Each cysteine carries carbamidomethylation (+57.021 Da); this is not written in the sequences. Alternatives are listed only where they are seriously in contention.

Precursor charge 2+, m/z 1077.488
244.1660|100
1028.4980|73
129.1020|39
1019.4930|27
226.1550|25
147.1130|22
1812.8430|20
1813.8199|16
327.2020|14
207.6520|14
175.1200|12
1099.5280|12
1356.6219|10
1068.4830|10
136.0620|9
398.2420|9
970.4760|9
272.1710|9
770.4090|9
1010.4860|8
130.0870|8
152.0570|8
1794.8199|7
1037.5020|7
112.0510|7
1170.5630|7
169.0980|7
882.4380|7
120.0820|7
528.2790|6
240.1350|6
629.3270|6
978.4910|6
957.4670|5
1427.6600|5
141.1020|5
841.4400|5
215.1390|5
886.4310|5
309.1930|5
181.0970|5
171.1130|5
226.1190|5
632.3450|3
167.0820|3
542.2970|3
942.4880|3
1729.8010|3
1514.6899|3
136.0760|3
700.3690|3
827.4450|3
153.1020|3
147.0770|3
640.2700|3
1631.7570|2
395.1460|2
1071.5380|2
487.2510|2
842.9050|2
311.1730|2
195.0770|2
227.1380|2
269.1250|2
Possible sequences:
1. EIERLEAEEAGEASGSAT[Phospho]PK, 98%
Modifications: phosphorylation on T18 | Calculated monoisotopic mass: 2152.9525 Da | Intensity explained: 67% | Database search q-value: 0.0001 | Species: Neurospora crassa | Observed mass: 2152.961 Da
Matched peaks:
129.1020 → y1-18
130.0870 → y1-17
147.1130 → y1
215.1390 → a2
226.1550 → y2-18
227.1380 → y2-17
244.1660 → y2
327.2020 → y3-98
398.2420 → y4-98
528.2790 → b4
542.2970 → y6-98
629.3270 → y7-98
640.2700 → y6
700.3690 → y8-98
770.4090 → b6
841.4400 → b7
842.9050 → y17-98(2+)
886.4310 → y10-98
942.4880 → a8
957.4670 → y11-98
970.4760 → b8
1028.4980 → precursor-98(2+)
1068.4830 → precursor-18(2+)
1071.5380 → a9
1099.5280 → b9
1170.5630 → b10
1356.6219 → b12
1427.6600 → b13
1514.6899 → b14
1729.8010 → b17
1812.8430 → b18-98

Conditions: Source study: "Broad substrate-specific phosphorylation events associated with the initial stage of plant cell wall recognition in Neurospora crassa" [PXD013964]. Organism(s): Neurospora crassa. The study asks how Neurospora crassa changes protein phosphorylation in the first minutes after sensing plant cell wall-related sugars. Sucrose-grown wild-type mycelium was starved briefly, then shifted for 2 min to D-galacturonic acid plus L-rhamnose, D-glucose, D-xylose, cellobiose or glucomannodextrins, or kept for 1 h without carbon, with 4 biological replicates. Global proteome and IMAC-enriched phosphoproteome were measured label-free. Sample details: strain: FGSC 2489; genotype: wild type; medium: Vogel's salts, pre-grown on 2% sucrose; treatment: cellobiose; dose: 0.5%; time: 2 minute; extract: IMAC phosphopeptide enrichment. Enzyme: trypsin. The instrument used was Q Exactive.